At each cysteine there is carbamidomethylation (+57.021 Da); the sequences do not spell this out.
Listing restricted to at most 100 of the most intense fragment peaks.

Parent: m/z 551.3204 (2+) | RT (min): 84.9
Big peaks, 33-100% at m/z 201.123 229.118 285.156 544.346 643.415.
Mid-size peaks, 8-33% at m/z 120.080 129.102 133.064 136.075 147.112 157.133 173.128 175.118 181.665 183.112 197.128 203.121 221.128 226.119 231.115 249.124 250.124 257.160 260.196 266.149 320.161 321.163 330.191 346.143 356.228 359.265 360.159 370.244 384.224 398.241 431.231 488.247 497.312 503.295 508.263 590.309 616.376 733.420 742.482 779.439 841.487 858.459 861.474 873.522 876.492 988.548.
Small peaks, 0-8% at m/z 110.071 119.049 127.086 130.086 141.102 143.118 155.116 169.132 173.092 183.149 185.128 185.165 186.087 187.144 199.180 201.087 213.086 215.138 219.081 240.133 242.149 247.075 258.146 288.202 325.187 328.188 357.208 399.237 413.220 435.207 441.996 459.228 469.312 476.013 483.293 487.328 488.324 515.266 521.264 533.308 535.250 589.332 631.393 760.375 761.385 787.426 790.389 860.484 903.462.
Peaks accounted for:
147.112 y1 +K
260.196 y2 +L
359.265 y3 +V
487.328 y5 +GA
544.346 y6 +G
643.415 y7 +V
742.482 y8 +V
873.522 y9 +M
988.548 y10 +D
229.118 b2 +LD
360.159 b3 +M
459.228 b4 +V
129.102 y1-H2O
130.086 y1-NH3
201.123 a2
431.231 a4
186.087 int GGA
285.156 int VGGA
346.143 int DMV
ID: LDMVVGGAVLK - 99%
PTMs: none; Monoisotopic mass: 1100.6264 Da; Mass error: -0.1 ppm; Cleavages seen: 9 of 10; Protein match: Probable acetyl-CoA acyltransferase FadA2 (3-ketoacyl-CoA thiolase) (Beta-ketothiolase) (fadA2, O86361); Position in protein: 59-69; Taxon: Mycobacterium tuberculosis; Residues whose order the peaks leave open: G7-A8

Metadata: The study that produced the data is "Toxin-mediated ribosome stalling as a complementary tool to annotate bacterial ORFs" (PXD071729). The sample material stems from Mycobacterium tuberculosis H37Rv. The peptides come from proteins digested with trypsin. Instrument = Orbitrap Eclipse.